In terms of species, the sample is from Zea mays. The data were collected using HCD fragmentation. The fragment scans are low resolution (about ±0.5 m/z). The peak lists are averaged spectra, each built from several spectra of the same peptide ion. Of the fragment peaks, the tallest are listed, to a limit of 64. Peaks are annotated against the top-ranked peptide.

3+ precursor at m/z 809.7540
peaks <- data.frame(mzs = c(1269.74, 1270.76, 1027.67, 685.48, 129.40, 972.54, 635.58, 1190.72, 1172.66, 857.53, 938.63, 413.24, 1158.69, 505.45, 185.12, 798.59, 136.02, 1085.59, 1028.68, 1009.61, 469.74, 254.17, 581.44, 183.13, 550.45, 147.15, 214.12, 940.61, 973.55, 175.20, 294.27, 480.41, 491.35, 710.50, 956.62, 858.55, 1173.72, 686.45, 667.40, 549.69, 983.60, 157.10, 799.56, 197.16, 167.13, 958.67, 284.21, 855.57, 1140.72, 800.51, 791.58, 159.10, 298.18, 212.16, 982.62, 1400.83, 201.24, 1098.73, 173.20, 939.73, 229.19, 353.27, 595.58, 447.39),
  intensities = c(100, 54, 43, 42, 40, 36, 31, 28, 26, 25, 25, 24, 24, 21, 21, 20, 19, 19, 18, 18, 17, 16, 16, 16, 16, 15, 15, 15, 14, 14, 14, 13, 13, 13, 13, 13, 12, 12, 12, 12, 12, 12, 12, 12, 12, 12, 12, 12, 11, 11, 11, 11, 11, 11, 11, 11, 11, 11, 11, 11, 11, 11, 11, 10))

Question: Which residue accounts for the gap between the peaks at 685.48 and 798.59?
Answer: For a gap of 113.11, the match is leucine or isoleucine (L/I), with residue mass 113.08.

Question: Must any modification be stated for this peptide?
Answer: Nope.

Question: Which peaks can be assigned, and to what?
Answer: 147.15 (y1) | 294.27 (y2) | 480.41 (y4) | 505.45 (b11-H2O²⁺) | 581.44 (y5) | 635.58 (y11²⁺) | 667.40 (b7-H2O) | 685.48 (b7) | 686.45 (b7+i) | 710.50 (y6) | 798.59 (b8) | 799.56 (b8+i) | 855.57 (b9) | 857.53 (y7) | 858.55 (y7+i) | 938.63 (b10-H2O) | 939.73 (b10-H2O+i) | 956.62 (b10) | 972.54 (y8) | 973.55 (y8+i) | 1027.67 (b11) | 1028.68 (b11+i) | 1085.59 (y9) | 1140.72 (b12-H2O) | 1158.69 (b12) | 1172.66 (y10) | 1173.72 (y10+i) | 1269.74 (y11) | 1270.76 (y11+i) | 1400.83 (y12)

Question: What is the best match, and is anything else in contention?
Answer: KVSSPSVIGTAMPSLDFETSVFK
Probability correct: 99%

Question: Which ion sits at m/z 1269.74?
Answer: The signal at m/z 1269.74 is annotated y11: the last 11 residues (PSLDFETSVFK), charge 1+.

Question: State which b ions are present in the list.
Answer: b7, b8, b9, b10, b11 and b12.